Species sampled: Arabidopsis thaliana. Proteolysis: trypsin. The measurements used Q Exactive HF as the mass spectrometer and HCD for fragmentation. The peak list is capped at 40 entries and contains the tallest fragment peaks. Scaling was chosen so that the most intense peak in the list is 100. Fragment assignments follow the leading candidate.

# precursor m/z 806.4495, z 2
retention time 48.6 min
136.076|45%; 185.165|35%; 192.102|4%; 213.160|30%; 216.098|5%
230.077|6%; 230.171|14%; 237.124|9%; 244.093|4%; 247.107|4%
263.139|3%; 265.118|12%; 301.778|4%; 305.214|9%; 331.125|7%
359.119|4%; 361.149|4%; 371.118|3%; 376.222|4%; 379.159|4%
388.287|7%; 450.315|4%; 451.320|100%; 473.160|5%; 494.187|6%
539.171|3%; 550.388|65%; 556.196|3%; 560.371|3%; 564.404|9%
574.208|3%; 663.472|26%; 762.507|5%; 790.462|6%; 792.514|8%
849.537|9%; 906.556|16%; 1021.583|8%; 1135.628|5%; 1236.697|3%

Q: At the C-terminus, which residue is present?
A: Lysine, K.

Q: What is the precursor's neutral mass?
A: The expression (m/z − 1.00728) × 2 evaluates to 1610.884 Da.

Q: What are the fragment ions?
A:
ion	m/z
y1 +K[TMTpro]	451.320
y2 +V	550.388
y3 +I	663.472
y4 +E	792.514
y5 +G	849.537
y6 +G	906.556
y7 +D	1021.583
y8 +N	1135.628
b2 +LV	213.160
b3 +Y	376.222
a2	185.165
internal-TN	216.098
internal-ND	230.077
internal-YT-CO	237.124
internal-GGE	244.093
internal-YT-H2O	247.107
internal-VY	263.139
internal-YT	265.118
internal-TND	331.125
internal-DGGE	359.119
internal-YTN-H2O	361.149
internal-YTN	379.159
internal-YTND	494.187
Y immonium	136.076
tag ion	305.214

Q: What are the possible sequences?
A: LVYTNDGGEIVK[TMTpro]
ID confidence: 99%

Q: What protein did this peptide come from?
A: Ferredoxin--NADP reductase, leaf isozyme 1, chloroplastic (LFNR1, Q9FKW6), residues 164 to 175; the same sequence is also encoded elsewhere (other genes: 4).

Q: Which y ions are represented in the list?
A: y1, y2, y3, y4, y5, y6, y7 and y8.